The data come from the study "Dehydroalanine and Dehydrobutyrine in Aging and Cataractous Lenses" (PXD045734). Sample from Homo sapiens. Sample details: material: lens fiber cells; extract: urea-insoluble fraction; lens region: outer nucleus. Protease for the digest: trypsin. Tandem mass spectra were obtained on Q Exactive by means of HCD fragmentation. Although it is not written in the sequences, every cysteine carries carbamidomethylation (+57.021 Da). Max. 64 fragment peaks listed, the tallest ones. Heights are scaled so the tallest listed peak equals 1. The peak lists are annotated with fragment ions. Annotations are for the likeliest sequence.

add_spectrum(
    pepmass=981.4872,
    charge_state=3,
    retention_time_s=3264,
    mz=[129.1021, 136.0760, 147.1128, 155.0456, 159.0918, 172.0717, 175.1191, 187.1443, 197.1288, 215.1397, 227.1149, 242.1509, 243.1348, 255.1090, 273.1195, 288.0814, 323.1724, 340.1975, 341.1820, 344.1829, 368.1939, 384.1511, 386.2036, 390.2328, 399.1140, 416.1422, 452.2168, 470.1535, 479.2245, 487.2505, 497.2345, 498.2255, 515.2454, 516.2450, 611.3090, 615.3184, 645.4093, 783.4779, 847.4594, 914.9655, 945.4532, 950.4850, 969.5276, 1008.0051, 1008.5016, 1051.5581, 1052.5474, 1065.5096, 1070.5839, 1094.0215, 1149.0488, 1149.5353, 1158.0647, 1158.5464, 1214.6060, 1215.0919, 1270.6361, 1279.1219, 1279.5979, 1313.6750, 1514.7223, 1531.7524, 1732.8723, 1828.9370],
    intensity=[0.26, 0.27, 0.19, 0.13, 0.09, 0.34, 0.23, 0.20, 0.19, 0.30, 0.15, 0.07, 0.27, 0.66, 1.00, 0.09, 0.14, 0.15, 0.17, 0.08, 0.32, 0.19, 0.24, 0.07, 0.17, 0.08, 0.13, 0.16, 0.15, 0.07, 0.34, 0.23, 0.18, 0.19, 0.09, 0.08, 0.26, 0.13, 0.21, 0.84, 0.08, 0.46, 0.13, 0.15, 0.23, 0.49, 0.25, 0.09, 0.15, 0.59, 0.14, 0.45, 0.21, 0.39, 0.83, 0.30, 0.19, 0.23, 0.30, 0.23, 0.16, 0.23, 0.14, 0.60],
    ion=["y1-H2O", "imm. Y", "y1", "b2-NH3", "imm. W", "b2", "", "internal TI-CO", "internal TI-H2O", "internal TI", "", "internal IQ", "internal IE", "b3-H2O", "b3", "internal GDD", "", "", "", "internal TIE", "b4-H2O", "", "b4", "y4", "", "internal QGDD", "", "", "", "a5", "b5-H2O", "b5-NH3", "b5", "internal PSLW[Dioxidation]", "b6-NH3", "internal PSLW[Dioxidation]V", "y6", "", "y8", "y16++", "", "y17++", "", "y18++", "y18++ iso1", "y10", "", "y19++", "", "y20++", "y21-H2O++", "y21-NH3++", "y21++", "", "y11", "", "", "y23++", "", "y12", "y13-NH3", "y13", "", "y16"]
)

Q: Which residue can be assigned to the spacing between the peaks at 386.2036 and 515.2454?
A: The spacing comes out at 129.0418. That corresponds to glutamate (E), residue mass 129.0426.

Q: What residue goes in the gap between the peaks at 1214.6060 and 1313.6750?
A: Peak-to-peak difference 99.0690; matches valine (V), residue mass 99.0684.

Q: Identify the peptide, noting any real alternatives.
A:
* GNTIEIQGDDAPSLW[Dioxidation]VYGFSDRVGSVK, very likely

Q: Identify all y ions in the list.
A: y1, y4, y6, y8, y10, y11, y12, y13, y16, y17, y18, y19, y20, y21 and y23.